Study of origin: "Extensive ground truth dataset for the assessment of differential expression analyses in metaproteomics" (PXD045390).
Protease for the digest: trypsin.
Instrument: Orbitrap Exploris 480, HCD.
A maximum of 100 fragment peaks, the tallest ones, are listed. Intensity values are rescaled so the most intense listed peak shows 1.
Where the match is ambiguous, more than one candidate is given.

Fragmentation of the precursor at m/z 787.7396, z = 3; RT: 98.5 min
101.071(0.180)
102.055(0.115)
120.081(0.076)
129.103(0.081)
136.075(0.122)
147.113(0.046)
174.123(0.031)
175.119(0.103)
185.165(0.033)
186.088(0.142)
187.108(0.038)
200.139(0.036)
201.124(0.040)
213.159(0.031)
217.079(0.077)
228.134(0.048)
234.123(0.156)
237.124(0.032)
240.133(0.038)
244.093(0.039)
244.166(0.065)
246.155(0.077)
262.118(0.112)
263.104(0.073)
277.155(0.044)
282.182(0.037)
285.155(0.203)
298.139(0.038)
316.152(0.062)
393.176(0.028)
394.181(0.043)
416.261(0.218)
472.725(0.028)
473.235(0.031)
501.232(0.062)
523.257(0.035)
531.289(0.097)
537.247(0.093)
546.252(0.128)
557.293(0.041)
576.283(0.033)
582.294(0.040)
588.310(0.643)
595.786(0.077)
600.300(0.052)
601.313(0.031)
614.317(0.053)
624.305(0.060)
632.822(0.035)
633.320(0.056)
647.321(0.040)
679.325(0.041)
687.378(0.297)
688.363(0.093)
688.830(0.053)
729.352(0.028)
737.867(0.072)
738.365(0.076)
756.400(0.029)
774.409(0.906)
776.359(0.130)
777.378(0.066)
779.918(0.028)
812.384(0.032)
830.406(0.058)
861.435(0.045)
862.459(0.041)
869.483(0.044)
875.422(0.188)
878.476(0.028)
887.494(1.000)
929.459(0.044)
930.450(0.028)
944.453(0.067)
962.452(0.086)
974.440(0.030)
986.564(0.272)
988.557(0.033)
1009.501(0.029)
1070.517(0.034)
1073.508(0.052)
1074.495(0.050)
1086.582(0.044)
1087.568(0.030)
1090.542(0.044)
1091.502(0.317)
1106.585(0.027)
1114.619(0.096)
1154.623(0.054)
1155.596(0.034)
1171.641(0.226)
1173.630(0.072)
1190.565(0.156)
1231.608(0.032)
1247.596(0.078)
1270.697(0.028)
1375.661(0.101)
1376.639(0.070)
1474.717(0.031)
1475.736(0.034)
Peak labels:
175.119	y1+
246.155	y2+
416.261	y4+
531.289	y5+
588.310	y6+
687.378	y7+
774.409	y8+
887.494	y9+
986.564	y10+
1114.619	y11+
1171.641	y12+
1270.697	y13+
262.118	b2+
576.283	b5+
647.321	b6+
776.359	b7+
875.422	b8+
962.452	b9+
1091.502	b10+
546.252	b10++
1190.565	b11+
595.786	b11++
1247.596	b12+
624.305	b12++
1375.661	b13+
1474.717	b14+
737.867	b14++
756.400	y8-H2O+
869.483	y9-H2O+
1154.623	y12-NH3+
944.453	b9-H2O+
472.725	b9-H2O++
537.247	b10-H2O++
679.325	b13-H2O++
729.352	b14-NH3++
234.123	a2+
185.165	internal VL-CO
186.088	internal GQ
187.108	internal VS
200.139	internal QV-CO
201.124	internal LS
213.159	internal VL
228.134	internal QV
285.155	internal VGQ
298.139	internal EVS-H2O
316.152	internal EVS
101.071	immonium Q
102.055	immonium E
120.081	immonium F
738.365	b14++ isotope
Ranked matches:
  NFGKEAEVSEVGQVLSVGDGIAR (confident)
Molecular formula: C101H165N29O36
Calculated monoisotopic mass: 2360.1972 Da
Precursor mass error: -0.1 ppm
Matched intensity: 76%
Precursor neutral mass: 2360.197 Da